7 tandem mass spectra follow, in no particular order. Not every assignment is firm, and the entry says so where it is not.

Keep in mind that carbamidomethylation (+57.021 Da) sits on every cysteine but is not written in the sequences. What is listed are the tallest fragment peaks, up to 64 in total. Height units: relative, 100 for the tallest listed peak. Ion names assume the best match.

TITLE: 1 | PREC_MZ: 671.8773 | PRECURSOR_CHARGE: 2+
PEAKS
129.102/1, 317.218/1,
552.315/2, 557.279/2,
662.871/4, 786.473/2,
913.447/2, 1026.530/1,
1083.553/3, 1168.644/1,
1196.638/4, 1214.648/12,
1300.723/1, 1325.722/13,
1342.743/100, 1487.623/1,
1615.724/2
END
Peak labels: 317.218 = y3+ +GLK | 786.473 = y7+ | 557.279 = b4+ | 913.447 = b7+ +ELN | 1026.530 = b8+ +I | 1083.553 = b9+ +G | 1196.638 = b10+ +L | 129.102 = y1-H2O+ | 1168.644 = a10+ | 662.871 = p-H2O++ | 1342.743 = p+
Ranked matches: {"RREDELNIGLK": "90%"}
Theoretical neutral mass: 1341.7365 Da
Protein: Protein ELC (ELC, Q9LHG8)

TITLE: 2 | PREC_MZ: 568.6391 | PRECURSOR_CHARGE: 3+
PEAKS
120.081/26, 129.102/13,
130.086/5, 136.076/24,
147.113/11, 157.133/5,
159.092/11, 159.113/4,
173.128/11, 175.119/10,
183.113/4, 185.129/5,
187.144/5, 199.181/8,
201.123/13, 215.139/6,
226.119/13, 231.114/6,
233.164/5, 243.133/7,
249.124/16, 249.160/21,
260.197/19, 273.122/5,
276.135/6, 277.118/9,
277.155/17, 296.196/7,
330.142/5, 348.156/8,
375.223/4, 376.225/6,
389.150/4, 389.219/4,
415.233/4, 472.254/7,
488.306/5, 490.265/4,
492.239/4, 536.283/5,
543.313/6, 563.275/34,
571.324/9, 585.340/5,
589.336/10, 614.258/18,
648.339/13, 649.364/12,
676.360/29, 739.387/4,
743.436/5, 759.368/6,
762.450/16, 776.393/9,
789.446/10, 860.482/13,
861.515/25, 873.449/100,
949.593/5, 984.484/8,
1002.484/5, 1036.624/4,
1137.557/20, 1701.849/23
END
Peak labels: 147.113 = y1+ +K | 260.197 = y2+ +L | 375.223 = y3+ +D | 488.306 = y4+ +L | 648.339 = y5+ +C | 776.393 = y6+ +Q | 873.449 = y7+ +P | 1002.484 = y8+ +E | 201.123 = b2+ +VT | 589.336 = b6+ | 129.102 = y1-H2O+ | 130.086 = y1-NH3+ | 759.368 = y6-NH3+ | 984.484 = y8-H2O+ | 183.113 = b2-H2O+ | 296.196 = b3-H2O+ | 571.324 = b6-H2O+ | 173.128 = a2+ | 276.135 = int. AGF | 389.150 = int. CLD | 389.219 = int. LAGF | 614.258 = int. PQCLD | 120.081 = immonium F
Ranked matches: {"VTLAGFLEPQCLDLK": "99%"}
Theoretical neutral mass: 1702.8964 Da

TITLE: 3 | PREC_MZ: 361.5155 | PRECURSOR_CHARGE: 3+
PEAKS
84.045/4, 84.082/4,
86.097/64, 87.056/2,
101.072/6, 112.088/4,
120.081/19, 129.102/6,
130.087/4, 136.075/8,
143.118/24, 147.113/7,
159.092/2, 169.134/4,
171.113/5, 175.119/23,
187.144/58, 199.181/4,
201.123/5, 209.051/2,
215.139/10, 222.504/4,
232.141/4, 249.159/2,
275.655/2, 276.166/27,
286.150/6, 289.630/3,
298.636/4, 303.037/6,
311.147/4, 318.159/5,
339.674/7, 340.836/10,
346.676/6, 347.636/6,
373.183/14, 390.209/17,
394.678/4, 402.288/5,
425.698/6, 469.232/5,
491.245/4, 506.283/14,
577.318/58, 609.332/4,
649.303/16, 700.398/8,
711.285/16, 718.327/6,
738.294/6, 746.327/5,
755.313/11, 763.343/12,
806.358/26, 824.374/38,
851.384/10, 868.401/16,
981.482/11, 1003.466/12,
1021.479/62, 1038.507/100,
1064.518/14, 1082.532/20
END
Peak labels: 147.113 = y1+ +K | 868.401 = y6+ | 981.482 = y7+ +I | 491.245 = y7++ | 215.139 = b2+ +TI | 649.303 = b5+ +TM[Oxidation]W | 129.102 = y1-H2O+ | 130.087 = y1-NH3+ | 851.384 = y6-NH3+ | 425.698 = y6-H2O++ | 187.144 = a2+ | 1082.532 = p+ | 84.082 = immonium K-NH3 | 86.097 = immonium L/I | 159.092 = immonium W
Ranked matches: {"TITM[Oxidation]WWTK": "80%"}

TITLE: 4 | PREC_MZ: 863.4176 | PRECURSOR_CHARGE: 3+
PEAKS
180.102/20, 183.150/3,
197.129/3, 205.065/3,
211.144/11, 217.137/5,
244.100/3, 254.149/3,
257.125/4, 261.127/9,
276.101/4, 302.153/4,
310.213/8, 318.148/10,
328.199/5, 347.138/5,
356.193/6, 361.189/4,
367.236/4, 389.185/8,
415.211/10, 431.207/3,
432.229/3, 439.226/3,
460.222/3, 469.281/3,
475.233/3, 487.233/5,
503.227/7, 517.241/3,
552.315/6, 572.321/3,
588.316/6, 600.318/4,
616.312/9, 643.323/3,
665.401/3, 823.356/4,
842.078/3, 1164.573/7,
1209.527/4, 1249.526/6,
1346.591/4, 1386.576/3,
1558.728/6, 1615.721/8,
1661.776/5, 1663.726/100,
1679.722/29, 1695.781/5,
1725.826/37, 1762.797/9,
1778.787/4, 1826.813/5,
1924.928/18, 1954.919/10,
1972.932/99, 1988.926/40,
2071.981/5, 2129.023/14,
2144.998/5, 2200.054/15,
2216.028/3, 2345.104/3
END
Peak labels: 415.211 = y3+ +HMK | 643.323 = y5+ +ID | 1209.527 = y10+ | 1346.591 = y11+ +H | 1663.726 = y14+ +PGY | 1762.797 = y15+ +V | 1972.932 = y17+ +PL | 2129.023 = y19+ +GV | 2200.054 = y20+ +A | 261.127 = b2+ +IM[Oxidation] | 318.148 = b3+ +G | 389.185 = b4+ +A | 460.222 = b5+ +A | 517.241 = b6+ +G | 616.312 = b7+ +V | 823.356 = y14-H2O++ | 1954.919 = y17-H2O+ | 197.129 = b2-CH4SO+ | 254.149 = b3-CH4SO+ | 552.315 = b7-CH4SO+ | 361.189 = a4+ | 432.229 = a5+ | 588.316 = a7+ | 183.150 = int. PL-CO | 205.065 = int. M[Oxidation]G | 211.144 = int. PL | 257.125 = int. GAAG | 276.101 = int. M[Oxidation]GA | 310.213 = int. VPL | 347.138 = int. M[Oxidation]GAA | 367.236 = int. GVPL
Ranked matches: {"IM[Oxidation]GAAGVPLVPGYHGHEQDIDHMK": "99%"}
Theoretical neutral mass: 2587.2312 Da

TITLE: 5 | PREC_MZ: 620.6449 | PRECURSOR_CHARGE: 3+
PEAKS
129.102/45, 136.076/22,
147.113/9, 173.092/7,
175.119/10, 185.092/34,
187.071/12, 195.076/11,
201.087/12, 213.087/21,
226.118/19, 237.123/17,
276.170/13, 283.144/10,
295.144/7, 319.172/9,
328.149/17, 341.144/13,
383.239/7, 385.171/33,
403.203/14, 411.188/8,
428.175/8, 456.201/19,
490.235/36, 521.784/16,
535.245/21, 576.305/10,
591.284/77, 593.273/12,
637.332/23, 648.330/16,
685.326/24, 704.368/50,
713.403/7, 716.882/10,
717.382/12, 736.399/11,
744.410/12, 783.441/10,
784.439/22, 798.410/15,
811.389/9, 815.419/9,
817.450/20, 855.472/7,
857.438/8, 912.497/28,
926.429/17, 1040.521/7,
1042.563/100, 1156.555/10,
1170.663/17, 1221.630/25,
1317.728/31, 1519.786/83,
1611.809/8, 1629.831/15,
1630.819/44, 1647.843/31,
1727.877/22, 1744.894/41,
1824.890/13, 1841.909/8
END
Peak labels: 175.119 = y1+ +R | 403.203 = y4+ +GGN | 490.235 = y5+ +S | 591.284 = y6+ +T | 704.368 = y7+ +L | 817.450 = y8+ +I | 1042.563 = y10+ +PQ | 521.784 = y10++ | 1170.663 = y11+ +K | 1317.728 = y12+ +F | 716.882 = y13++ +D | 1519.786 = y14+ +S | 1647.843 = y15+ +Q | 1744.894 = y16+ +P | 213.087 = b2+ +DP | 341.144 = b3+ +Q | 428.175 = b4+ +S | 1156.555 = b10+ | 1629.831 = y15-H2O+ | 1630.819 = y15-NH3+ | 815.419 = y15-H2O++ | 1727.877 = y16-NH3+ | 195.076 = b2-H2O+ | 185.092 = a2+ | 226.118 = int. PQ | 276.170 = int. FK | 717.382 = y13++ iso1
Ranked matches: {"DPQSDFKPQILTSGGNR": "99%"}
Theoretical neutral mass: 1858.9173 Da

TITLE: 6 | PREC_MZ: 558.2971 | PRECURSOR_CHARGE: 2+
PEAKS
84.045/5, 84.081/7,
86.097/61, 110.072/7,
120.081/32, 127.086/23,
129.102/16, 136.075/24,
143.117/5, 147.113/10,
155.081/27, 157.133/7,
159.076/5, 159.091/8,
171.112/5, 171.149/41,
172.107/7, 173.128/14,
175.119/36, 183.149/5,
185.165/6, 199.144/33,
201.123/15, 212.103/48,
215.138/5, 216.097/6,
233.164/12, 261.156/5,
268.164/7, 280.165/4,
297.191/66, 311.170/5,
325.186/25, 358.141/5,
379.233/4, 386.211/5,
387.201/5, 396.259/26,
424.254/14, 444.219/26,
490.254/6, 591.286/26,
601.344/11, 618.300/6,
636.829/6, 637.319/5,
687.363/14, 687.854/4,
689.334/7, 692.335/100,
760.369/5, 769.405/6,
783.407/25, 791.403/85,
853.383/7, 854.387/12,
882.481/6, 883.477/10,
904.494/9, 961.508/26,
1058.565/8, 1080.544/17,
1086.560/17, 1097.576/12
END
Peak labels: 175.119 = y1+ +R | 387.201 = y3+ +PD | 444.219 = y4+ +G | 591.286 = y5+ +F | 692.335 = y6+ +T | 791.403 = y7+ +V | 904.494 = y8+ +L | 961.508 = y9+ +G | 1058.565 = y10+ +P | 155.081 = b2+ +GP | 212.103 = b3+ +G | 325.186 = b4+ +L | 424.254 = b5+ +V | 127.086 = a2+ | 297.191 = a4+ | 396.259 = a5+ | 143.117 = int. GL-CO | 171.112 = int. GL | 173.128 = int. VT-CO | 201.123 = int. VT | 268.164 = int. PGL | 86.097 = immonium L/I | 120.081 = immonium F
Ranked matches: {"GPGLVTFGPDR": "99%"}
Theoretical neutral mass: 1114.5771 Da

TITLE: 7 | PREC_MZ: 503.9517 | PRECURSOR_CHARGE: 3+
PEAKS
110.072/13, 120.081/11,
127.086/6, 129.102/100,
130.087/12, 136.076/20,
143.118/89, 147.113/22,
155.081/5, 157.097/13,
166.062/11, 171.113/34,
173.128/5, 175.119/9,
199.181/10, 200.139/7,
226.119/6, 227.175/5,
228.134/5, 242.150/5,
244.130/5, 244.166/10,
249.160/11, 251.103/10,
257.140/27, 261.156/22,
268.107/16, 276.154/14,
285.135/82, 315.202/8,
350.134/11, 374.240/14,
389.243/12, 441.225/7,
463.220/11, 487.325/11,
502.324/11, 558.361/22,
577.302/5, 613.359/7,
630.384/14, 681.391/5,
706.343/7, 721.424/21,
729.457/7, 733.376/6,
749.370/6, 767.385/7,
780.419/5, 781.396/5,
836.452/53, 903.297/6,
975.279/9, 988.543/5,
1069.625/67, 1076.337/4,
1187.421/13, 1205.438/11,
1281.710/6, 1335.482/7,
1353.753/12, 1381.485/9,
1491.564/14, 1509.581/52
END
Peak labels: 147.113 = y1+ +K | 276.154 = y2+ +E | 389.243 = y3+ +I | 502.324 = y4+ +L | 630.384 = y5+ +Q | 1069.625 = y9+ | 1353.753 = y11+ +FH | 157.097 = b2+ +GV | 441.225 = b4+ +FH | 767.385 = b7+ +PQT | 130.087 = y1-NH3+ | 613.359 = y5-NH3+ | 749.370 = b7-H2O+ | 129.102 = a2+ | 681.391 = int. PQTLQL | 110.072 = immonium H | 120.081 = immonium F
Ranked matches: {"GVFHPQTLQLIEK": "99%"}
Theoretical neutral mass: 1508.8351 Da

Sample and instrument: The sample analysed here came from Arabidopsis thaliana. Proteins were digested with trypsin. Acquisition instrument: Q Exactive HF. The peak lists were processed by MaxQuant, which moves fragments of known charge to their 1+ m/z.